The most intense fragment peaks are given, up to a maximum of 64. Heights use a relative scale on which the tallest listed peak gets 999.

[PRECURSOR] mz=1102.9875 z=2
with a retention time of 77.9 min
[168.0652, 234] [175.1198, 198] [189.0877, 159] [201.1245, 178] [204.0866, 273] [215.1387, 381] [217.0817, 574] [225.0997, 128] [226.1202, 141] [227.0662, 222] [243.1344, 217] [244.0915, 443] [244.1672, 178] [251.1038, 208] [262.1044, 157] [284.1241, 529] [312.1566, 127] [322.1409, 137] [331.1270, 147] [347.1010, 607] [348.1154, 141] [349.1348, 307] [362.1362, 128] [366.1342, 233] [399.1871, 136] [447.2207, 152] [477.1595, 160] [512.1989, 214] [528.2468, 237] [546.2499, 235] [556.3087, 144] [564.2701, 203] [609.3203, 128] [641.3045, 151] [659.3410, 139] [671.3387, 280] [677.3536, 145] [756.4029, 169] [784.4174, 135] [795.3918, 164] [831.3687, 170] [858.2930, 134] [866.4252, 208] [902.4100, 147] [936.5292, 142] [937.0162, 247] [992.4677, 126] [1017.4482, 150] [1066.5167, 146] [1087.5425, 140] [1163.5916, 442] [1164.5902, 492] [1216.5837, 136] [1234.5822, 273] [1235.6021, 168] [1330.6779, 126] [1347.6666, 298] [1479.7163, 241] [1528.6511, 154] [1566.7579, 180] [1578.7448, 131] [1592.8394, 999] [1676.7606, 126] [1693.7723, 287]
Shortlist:
- ELSSFIDKGQELC[+57.0215]ADYSEN, 99%
Modified residues: carbamidomethylation on C13 | Elemental formula: C93H141N23O37S | Mass error: +1.1 ppm | Share of listed intensity explained: 37% | Species: Homo sapiens | Neutral mass: 2203.960 Da | Specificity: one end was not made by the enzyme | Order not fixed by the main ion series: E1-L2, S3-F5, D7-E11, C13-A14, E18-N19
Peaks accounted for: {"a2": 215.1387, "b2": 243.1344, "y2-H2O": 244.0915, "y2": 262.1044, "b3-H2O": 312.1566, "internal-SSF": 322.1409, "y3-H2O": 331.1270, "internal-C[+57.0215]AD": 347.1010, "y3": 349.1348, "b4-H2O": 399.1871, "y4": 512.1989, "b5-H2O": 546.2499, "b5": 564.2701, "b6-H2O": 659.3410, "b6": 677.3536, "y7": 858.2930, "b10-H2O": 1087.5425, "b11-H2O": 1216.5837, "b11": 1234.5822, "b12-NH3": 1330.6779, "b12": 1347.6666, "y13": 1528.6511, "b14": 1578.7448, "b15-NH3": 1676.7606, "b15": 1693.7723}

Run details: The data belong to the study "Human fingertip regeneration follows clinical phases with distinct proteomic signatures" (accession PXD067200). Sample origin: Homo sapiens. Sample details: material: wound fluid; clinical group: fingertip amputation wound; treatment: silicone finger cap. Digest: trypsin. MS instrument: Q Exactive HF.